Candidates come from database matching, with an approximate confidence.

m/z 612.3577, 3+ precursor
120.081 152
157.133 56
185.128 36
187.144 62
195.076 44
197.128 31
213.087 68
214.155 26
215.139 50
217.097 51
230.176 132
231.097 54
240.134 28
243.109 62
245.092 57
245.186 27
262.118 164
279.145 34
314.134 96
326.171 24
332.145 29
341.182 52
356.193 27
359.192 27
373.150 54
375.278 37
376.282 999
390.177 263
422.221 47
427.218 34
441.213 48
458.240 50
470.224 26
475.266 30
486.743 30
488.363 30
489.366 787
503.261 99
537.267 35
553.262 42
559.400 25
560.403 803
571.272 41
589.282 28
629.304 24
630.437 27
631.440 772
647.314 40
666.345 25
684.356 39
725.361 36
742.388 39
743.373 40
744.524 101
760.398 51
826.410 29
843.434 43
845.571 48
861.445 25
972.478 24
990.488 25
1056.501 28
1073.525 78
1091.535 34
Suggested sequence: FNQIGSLTETLAAIK[+229.1629]
Probability: 99%
Theoretical neutral mass: 1834.0403 Da | Error: +6.0 ppm | Share of listed intensity explained: 56% | Bond coverage: 11 of 14 | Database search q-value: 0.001 | Protein: Enolase (eno, P0A6Q1) | Organism: Escherichia coli
Fragment ions:
y2++: 245.186
y3: 560.403
y4: 631.440
y5: 744.524
y6: 845.571
b2: 262.118
b3: 390.177
b4: 503.261
b6: 647.314
b7: 760.398
b8: 861.445
b9: 990.488
b10: 1091.535
b2-NH3: 245.092
b3-NH3: 373.150
b6-H2O: 629.304
b7-H2O: 742.388
b7-NH3: 743.373
b8-H2O: 843.434
b9-H2O: 972.478
b10-H2O: 1073.525
a4: 475.266
internal-LA-CO: 157.133
internal-LA: 185.128
internal-LT-CO: 187.144
internal-LT-H2O: 197.128
internal-TE-H2O: 213.087
internal-LT: 215.139
internal-TE: 231.097
internal-NQ: 243.109
internal-TET-H2O: 314.134
internal-TET: 332.145
internal-NQI: 356.193
internal-GSLT: 359.192
imm F: 120.081

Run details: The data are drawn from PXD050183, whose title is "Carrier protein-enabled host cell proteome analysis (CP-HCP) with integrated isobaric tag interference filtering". Derived from Escherichia coli. Sample details: strain: DH5-alpha; material: cell lysate digest; medium: LB broth. The peptides come from proteins digested with trypsin. The mass spectrometer used was Orbitrap Fusion, with HCD as the fragmentation method.